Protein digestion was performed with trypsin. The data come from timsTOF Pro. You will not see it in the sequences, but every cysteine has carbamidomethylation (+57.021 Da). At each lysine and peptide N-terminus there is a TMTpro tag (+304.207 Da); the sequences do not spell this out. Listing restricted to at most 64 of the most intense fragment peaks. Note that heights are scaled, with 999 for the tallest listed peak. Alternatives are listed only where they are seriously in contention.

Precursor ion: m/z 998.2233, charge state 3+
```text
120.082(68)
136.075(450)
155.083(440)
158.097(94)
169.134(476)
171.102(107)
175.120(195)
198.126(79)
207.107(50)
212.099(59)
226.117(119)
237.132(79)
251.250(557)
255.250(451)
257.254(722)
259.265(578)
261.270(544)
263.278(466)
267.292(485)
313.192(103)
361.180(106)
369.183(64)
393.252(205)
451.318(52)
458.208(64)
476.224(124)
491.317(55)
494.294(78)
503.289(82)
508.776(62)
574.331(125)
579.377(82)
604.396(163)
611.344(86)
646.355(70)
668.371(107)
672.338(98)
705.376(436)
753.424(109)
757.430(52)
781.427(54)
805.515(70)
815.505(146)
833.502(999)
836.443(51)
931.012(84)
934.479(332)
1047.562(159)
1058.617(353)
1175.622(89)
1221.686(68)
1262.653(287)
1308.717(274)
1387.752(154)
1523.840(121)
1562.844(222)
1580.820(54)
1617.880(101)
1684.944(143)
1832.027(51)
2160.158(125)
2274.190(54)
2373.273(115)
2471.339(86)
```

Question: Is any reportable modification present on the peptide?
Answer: No, none to report.

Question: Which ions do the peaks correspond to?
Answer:
mz,ion
175.120,y1
503.289,y4
574.331,y5
705.376,y6
934.479,y8
1047.562,y9
1175.622,y10
1262.653,y11
1684.944,y15
2160.158,y20
491.317,b2
604.396,b3
833.502,b5
1058.617,b8
1221.686,b9
1308.717,b10
815.505,b5-18
1387.752,b11-18
805.515,a5
226.117,internal-PGA
136.075,Y immonium

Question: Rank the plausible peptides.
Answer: SVLTQPGAYSPVLISQLTQMASQLR
Confidence: 0.99
Could also be: nothing close

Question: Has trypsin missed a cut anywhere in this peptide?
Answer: None were missed.

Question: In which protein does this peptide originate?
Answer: Protein transport protein sec16 (Sec16a, A0A8C2N124), residues 1852 to 1876; it is shared, with other genes numbering 1.